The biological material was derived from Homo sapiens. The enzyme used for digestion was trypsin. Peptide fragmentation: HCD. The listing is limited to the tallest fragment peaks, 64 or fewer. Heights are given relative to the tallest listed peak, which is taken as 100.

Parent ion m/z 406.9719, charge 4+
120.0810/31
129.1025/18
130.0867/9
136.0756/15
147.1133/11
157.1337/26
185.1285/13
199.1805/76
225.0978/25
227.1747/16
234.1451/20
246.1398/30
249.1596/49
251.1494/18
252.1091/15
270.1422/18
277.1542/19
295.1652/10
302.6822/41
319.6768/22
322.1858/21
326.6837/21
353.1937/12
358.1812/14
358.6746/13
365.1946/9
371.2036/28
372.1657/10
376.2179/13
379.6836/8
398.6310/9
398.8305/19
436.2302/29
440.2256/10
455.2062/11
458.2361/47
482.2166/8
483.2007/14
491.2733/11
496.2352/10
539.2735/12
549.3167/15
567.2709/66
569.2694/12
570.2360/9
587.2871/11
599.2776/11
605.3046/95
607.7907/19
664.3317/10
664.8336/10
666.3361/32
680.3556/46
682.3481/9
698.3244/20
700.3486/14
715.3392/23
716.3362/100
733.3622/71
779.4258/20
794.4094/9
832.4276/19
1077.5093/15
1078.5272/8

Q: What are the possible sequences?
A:
- ILALHNMVQFSHSK (0.99)

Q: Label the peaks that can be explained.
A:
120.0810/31 immonium F
129.1025/18 y1-H2O+
130.0867/9 y1-NH3+
136.0756/15 ?
147.1133/11 y1+
157.1337/26 LA-CO internal
185.1285/13 LA internal
199.1805/76 a2+
225.0978/25 SH internal
227.1747/16 b2+
234.1451/20 y2+
246.1398/30 ?
249.1596/49 ?
251.1494/18 LH internal
252.1091/15 HN internal
270.1422/18 ?
277.1542/19 ?
295.1652/10 ?
302.6822/41 ?
319.6768/22 ?
322.1858/21 ALH internal
326.6837/21 ?
353.1937/12 y3-H2O+
358.1812/14 y6-H2O++
358.6746/13 y6-NH3++
365.1946/9 LHN internal
371.2036/28 y3+
372.1657/10 FSH internal
376.2179/13 ?
379.6836/8 ?
398.6310/9 ?
398.8305/19 ?
436.2302/29 ALHN internal
440.2256/10 y4-H2O+
455.2062/11 ?
458.2361/47 y4+
482.2166/8 HNMV internal
483.2007/14 ?
491.2733/11 ?
496.2352/10 LHNM internal
539.2735/12 ?
549.3167/15 ?
567.2709/66 ?
569.2694/12 ?
570.2360/9 ?
587.2871/11 ?
599.2776/11 y10-NH3++
605.3046/95 y5+
607.7907/19 y10++
664.3317/10 y11++
664.8336/10 y11++ iso1
666.3361/32 ?
680.3556/46 ?
682.3481/9 ?
698.3244/20 ?
700.3486/14 ?
715.3392/23 ?
716.3362/100 y6-NH3+
733.3622/71 y6+
779.4258/20 ?
794.4094/9 ?
832.4276/19 y7+
1077.5093/15 y9+
1078.5272/8 ?

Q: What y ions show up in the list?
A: y1, y2, y3, y4, y5, y6, y7, y9, y10 and y11.

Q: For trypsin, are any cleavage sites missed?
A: Count: 0.

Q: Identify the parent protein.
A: Zinc finger transcription factor Trps1 (TRPS1, Q9UHF7), residues 264 to 277.